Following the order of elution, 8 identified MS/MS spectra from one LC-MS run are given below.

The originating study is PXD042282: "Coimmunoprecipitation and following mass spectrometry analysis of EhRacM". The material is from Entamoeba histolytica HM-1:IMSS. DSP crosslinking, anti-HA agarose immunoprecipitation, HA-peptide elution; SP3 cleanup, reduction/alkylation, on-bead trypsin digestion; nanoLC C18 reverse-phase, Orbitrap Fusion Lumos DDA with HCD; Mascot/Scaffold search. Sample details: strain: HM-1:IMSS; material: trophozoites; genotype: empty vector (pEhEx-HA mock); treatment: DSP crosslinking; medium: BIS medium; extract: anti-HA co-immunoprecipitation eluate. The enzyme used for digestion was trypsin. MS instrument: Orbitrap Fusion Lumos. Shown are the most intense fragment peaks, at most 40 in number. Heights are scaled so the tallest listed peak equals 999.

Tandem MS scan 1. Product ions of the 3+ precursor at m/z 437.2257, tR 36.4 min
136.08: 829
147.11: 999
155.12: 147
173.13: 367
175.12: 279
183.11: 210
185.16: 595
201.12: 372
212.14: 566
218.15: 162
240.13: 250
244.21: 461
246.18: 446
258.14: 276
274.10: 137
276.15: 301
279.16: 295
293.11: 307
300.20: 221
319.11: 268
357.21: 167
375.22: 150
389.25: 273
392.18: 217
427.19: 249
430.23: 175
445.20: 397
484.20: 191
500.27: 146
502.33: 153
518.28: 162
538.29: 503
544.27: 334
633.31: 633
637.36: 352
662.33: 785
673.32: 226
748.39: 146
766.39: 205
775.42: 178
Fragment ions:
y1 +K	147.11
y2 +V	246.18
y3 +E	375.22
y4 +Y	538.29
y5 +V	637.36
y6 +E	766.39
b5	445.20
b6 +V	544.27
b7 +E	673.32
y3-H2O	357.21
y6-H2O	748.39
b5-H2O	427.19
internal EVY	392.18
imm. Y	136.08
Proposed peptide: KDGGSVEVYEVK, 99%
Bonds covered: 7 of 11; Protein's organism: Entamoeba histolytica

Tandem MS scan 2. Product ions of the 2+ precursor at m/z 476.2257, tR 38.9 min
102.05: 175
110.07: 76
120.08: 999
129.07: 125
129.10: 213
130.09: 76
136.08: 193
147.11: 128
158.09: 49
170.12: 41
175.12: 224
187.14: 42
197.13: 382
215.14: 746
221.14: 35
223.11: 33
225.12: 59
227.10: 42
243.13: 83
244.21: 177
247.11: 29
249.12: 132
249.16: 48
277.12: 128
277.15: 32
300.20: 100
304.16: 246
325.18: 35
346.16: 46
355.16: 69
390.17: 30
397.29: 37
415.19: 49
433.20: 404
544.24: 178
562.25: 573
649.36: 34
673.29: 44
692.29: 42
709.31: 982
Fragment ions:
y1 +R	175.12
y2 +E	304.16
y3 +E	433.20
y4 +E	562.25
y5 +F	709.31
y5++	355.16
b2 +EI	243.13
y1-NH3	158.09
y3-H2O	415.19
y4-H2O	544.24
y5-NH3	692.29
y5-H2O++	346.16
b2-H2O	225.12
a1	102.05
a2	215.14
internal FE-CO	249.12
internal FE	277.12
imm. F	120.08
Proposed peptide: EIFEEER, 99%
Bonds covered: 5 of 6

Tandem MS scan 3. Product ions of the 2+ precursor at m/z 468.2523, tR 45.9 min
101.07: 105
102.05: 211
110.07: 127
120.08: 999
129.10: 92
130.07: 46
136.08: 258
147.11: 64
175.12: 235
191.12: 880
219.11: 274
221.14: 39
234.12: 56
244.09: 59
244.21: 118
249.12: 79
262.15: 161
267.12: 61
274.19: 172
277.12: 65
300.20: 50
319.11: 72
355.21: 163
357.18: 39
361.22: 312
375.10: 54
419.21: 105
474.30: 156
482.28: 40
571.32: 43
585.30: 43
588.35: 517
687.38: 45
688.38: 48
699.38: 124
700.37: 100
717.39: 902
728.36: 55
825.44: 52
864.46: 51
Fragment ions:
y1 +R	175.12
y2 +S	262.15
y3 +V	361.22
y4 +I	474.30
y5 +N	588.35
y6 +E	717.39
y7 +F	864.46
b2 +AF	219.11
y5-NH3	571.32
y6-H2O	699.38
y6-NH3	700.37
a2	191.12
internal EN	244.09
internal FE-CO	249.12
internal FE	277.12
internal ENI	357.18
imm. E	102.05
imm. F	120.08
Proposed peptide: AFENIVSR, 99%
Bonds covered: 7 of 7; Protein's organism: Entamoeba histolytica

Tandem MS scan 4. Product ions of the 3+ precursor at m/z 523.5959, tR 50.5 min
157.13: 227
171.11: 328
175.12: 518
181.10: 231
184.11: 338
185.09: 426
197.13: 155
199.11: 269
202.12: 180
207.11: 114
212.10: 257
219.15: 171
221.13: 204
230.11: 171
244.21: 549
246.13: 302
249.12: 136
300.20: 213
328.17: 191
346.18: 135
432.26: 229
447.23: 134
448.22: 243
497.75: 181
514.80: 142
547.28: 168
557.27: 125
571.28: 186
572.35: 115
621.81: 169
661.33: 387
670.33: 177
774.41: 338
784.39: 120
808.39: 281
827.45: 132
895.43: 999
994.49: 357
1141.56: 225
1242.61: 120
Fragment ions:
y1 +R	175.12
y3 +KE	432.26
y4 +D	547.28
y5 +N	661.33
y6 +F	808.39
y7 +S	895.43
y7++	448.22
y8 +V	994.49
y8++	497.75
y9 +F	1141.56
y9++	571.28
y10 +T	1242.61
y10++	621.81
y11++ +P	670.33
y11+++	447.23
b2 +QT	230.11
b2-H2O	212.10
b5-H2O	557.27
a2	202.12
internal TP-CO	171.11
internal TP-H2O	181.10
internal TP	199.11
internal TF-CO	221.13
internal TF	249.12
internal PTF-H2O	328.17
internal PTF	346.18
Proposed peptide: QTPTFVSFNDKER, 99%
Bonds covered: 10 of 12; Protein's organism: Entamoeba histolytica

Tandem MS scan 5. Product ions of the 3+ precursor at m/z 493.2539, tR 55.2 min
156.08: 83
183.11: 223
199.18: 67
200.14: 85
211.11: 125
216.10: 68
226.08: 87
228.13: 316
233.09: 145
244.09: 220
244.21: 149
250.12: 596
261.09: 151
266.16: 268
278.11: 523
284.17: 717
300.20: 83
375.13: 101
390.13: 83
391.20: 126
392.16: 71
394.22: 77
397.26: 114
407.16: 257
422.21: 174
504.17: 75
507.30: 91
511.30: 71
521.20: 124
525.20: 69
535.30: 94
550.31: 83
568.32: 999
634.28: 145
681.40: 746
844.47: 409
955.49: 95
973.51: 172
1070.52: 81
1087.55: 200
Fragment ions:
y2 +HK	284.17
y3 +I	397.26
y4 +N	511.30
y5 +G	568.32
y6 +L	681.40
y7 +Y	844.47
y8 +E	973.51
y9 +N	1087.55
b2 +IN	228.13
b3 +Y	391.20
b5 +NE	634.28
y2-H2O	266.16
y8-H2O	955.49
y9-NH3	1070.52
b2-NH3	211.11
a2	200.14
internal NE-CO	216.10
internal NE-H2O	226.08
internal NE	244.09
internal NY-CO	250.12
internal NY	278.11
internal NYN	392.16
internal YNE	407.16
internal GNIH	422.21
internal NYNE	521.20
Proposed peptide: INYNEYLGNIHK, 99%
Bonds covered: 9 of 11; Protein's organism: Entamoeba histolytica

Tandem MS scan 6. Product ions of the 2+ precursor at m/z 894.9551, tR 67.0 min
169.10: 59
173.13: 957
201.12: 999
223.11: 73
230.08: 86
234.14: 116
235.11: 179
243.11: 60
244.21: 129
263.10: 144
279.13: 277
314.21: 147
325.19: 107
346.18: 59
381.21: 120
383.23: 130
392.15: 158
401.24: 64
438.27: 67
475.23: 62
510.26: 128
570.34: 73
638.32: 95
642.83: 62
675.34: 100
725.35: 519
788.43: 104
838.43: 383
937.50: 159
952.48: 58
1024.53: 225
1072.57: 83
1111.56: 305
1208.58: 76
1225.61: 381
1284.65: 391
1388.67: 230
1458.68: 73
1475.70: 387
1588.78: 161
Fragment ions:
y2 +SK	234.14
y3 +F	381.21
y4 +E	510.26
y5 +Q	638.32
y6 +S	725.35
y7 +I	838.43
y8 +V	937.50
y9 +S	1024.53
y10 +S	1111.56
y11 +N	1225.61
y12 +Y	1388.67
y13 +S	1475.70
y14 +L	1588.78
b2 +TV	201.12
b3 +L	314.21
b4 +S	401.24
y11-NH3	1208.58
y13-NH3	1458.68
b4-H2O	383.23
a2	173.13
internal FS	235.11
Proposed peptide: TVLSYNSSVISQEFSK, 99%
Bonds covered: 13 of 15; Protein's organism: Entamoeba histolytica

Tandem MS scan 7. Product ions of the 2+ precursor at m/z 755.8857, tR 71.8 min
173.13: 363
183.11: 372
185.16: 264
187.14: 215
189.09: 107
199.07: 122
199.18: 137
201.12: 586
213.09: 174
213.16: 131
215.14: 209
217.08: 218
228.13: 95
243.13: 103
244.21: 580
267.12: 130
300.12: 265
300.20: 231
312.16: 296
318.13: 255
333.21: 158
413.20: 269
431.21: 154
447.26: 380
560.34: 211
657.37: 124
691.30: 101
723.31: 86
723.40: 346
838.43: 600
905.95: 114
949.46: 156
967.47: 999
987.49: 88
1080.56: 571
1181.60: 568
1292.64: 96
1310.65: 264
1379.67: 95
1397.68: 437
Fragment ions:
y3 +SVK	333.21
y4 +N	447.26
y5 +L	560.34
y6 +Y	723.40
y7 +D	838.43
y8 +E	967.47
y9 +L	1080.56
y10 +T	1181.60
y11 +E	1310.65
y12 +S	1397.68
b2 +IS	201.12
b4 +ET	431.21
y8-H2O	949.46
y11-H2O	1292.64
y12-H2O	1379.67
b2-H2O	183.11
b3-H2O	312.16
b4-H2O	413.20
a2	173.13
internal TL-CO	187.14
internal SE-CO	189.09
internal SE-H2O	199.07
internal TL	215.14
internal SE	217.08
internal LN	228.13
internal LE	243.13
internal SET-H2O	300.12
internal SET	318.13
Proposed peptide: ISETLEDYLNSVK, 99%
Bonds covered: 10 of 12; Protein's organism: Entamoeba histolytica

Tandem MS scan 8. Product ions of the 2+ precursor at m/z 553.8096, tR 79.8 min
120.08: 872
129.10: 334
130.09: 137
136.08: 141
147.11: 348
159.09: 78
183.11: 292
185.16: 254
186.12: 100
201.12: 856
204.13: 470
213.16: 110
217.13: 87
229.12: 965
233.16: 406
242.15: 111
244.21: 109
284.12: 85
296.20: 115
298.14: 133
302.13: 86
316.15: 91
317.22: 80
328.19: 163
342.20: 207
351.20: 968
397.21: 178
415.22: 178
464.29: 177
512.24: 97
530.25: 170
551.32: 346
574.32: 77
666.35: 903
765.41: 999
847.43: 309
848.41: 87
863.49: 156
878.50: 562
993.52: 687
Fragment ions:
y1 +K	147.11
y2 +G	204.13
y3 +F	351.20
y4 +I	464.29
y5 +S	551.32
y6 +D	666.35
y7 +V	765.41
y8 +I	878.50
y9 +D	993.52
b2 +ID	229.12
b3 +I	342.20
y1-H2O	129.10
y1-NH3	130.09
y2-H2O	186.12
a2	201.12
internal IV-CO	185.16
internal IV	213.16
internal VDS-H2O	284.12
internal DSI-H2O	298.14
internal VDS	302.13
internal DSI	316.15
internal DIV	328.19
internal IVDS	415.22
imm. F	120.08
Proposed peptide: IDIVDSIFGK, 99%
Bonds covered: 9 of 9; Protein's organism: Entamoeba histolytica